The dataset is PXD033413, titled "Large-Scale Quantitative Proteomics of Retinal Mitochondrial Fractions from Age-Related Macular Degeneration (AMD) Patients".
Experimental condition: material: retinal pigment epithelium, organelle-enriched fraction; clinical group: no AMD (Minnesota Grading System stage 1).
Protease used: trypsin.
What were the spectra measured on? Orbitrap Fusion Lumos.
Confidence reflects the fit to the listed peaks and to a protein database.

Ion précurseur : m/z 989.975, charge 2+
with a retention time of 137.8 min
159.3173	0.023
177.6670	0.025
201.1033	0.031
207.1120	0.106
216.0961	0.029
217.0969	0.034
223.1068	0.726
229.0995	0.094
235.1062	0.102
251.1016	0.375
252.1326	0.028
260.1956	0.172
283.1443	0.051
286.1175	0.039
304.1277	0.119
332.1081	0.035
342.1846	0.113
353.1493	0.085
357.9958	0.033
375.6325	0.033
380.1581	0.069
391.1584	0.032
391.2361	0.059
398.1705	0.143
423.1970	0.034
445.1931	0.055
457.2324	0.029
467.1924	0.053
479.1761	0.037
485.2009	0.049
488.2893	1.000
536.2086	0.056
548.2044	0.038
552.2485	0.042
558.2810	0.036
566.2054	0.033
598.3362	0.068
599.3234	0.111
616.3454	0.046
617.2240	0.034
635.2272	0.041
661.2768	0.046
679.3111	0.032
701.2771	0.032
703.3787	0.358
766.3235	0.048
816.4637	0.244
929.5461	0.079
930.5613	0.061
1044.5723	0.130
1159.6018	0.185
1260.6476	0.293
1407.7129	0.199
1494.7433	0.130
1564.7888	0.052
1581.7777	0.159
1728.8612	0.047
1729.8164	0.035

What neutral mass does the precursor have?
Taking the proton mass 1.00728 off the m/z and then multiplying by 2 gives 1977.935 Da.

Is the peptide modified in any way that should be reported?
No.

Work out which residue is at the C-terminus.
Lysine, written K.

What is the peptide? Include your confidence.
{"SYFSSFTDDIISQPMLK": "99%"}

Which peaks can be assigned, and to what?
ion	m/z
internal PM-28	201.1033
internal FS-28	207.1120
internal SQ	216.0961
internal FS-18	217.0969
a2	223.1068
internal PM	229.0995
internal FS	235.1062
b2	251.1016
y2	260.1956
internal TDD	332.1081
internal PML	342.1846
b3-18	380.1581
y3	391.2361
b3	398.1705
internal TDDI	445.1931
b4-18	467.1924
internal FTDD	479.1761
b4	485.2009
y4	488.2893
y5-17	599.3234
y5	616.3454
y6	703.3787
y7	816.4637
y8	929.5461
y9	1044.5723
y10	1159.6018
y11	1260.6476
y12	1407.7129
y13	1494.7433
y14	1581.7777

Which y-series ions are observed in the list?
y2, y3, y4, y5, y6, y7, y8, y9, y10, y11, y12, y13 and y14.